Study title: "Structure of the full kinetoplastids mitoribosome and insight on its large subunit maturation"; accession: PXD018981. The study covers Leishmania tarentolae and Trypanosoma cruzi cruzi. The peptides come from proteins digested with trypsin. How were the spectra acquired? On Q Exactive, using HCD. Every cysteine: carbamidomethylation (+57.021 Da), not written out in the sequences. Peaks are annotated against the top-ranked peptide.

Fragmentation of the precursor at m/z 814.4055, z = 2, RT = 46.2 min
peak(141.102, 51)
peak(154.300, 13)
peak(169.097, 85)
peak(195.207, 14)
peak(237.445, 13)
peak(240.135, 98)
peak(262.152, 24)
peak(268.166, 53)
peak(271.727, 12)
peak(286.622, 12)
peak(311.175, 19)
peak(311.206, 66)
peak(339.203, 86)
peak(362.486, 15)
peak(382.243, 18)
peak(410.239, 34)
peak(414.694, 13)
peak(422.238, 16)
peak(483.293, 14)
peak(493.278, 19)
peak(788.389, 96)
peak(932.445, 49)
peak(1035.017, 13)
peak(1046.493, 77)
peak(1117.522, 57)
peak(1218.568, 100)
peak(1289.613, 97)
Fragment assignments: 262.152 [y2+], 788.389 [y8+], 932.445 [y10+], 1046.493 [y11+], 1117.522 [y12+], 1218.568 [y13+], 1289.613 [y14+], 169.097 [b2+], 240.135 [b3+], 339.203 [b4+], 410.239 [b5+], 493.278 [b6-H2O+], 141.102 [a2+], 311.206 [a4+], 382.243 [a5+], 268.166 [int(PAV)]
Candidate sequences: {"APAVATANGSPGATAESR": "high, 99%"}
Theoretical neutral mass: 1626.7962 Da
Matched intensity: 87%
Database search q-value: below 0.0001
Precursor neutral mass: 1626.796 Da
Order not fixed by the main ion series: A1-P2, G9-S10, P11-E16, S17-R18